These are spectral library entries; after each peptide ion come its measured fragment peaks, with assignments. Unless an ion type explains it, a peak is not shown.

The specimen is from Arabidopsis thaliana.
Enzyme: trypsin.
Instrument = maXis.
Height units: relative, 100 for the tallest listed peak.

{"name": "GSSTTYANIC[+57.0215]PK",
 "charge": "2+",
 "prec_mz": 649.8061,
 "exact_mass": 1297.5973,
 "MZ": [244.168,404.193,631.325,702.355,865.430,966.475],
 "ab": [16,30,54,100,74,40],
 "label": ["y2","y3","y5","y6","y7","y8"]}
Estimated confidence: 0.99